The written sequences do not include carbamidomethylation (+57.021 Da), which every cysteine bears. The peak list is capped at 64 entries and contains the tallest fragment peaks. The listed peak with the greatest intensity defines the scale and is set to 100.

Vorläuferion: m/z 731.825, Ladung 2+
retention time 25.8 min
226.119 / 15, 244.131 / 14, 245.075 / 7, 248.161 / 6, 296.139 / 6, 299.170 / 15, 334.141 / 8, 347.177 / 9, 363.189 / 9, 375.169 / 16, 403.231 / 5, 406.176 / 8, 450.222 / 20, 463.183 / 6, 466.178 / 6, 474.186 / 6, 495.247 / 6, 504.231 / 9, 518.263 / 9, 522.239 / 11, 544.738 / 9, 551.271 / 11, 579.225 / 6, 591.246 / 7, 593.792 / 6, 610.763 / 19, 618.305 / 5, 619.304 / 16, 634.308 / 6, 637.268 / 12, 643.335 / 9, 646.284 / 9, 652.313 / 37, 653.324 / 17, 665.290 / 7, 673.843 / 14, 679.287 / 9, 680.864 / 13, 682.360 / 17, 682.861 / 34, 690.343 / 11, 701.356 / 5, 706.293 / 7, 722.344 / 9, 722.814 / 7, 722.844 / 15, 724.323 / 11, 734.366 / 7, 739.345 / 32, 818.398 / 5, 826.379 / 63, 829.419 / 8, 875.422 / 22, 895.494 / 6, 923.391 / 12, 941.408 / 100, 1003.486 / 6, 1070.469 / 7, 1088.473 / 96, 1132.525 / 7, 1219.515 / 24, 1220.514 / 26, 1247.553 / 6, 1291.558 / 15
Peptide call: ATAMFDTSSTSDTK (almost certain)
Modified residues: none | Matched intensity: 50% | Order not shown by the fragments: A1-A3, T7-S9, T13-K14
Matched peaks: 941.408 is y9 | 1088.473 is y10 | 826.379 is y8 | 1220.514 is y11 isotope | 1219.515 is y11 | 450.222 is y4 | 375.169 is b4 | 226.119 is b3-H2O | 244.131 is b3 | 923.391 is y9-H2O | 637.268 is b6 | 551.271 is y5 | 522.239 is b5 | 544.738 is y10 2+ | 347.177 is a4 | 504.231 is b5-H2O | 363.189 is y3 | 1070.469 is y10-H2O | 722.814 is precursor-H2O 2+ | 248.161 is y2

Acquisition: Species sampled: Adineta vaga. The sample: material: whole animal soluble protein extract. The protein sample was treated with trypsin for digestion. Analysis was carried out on timsTOF Pro.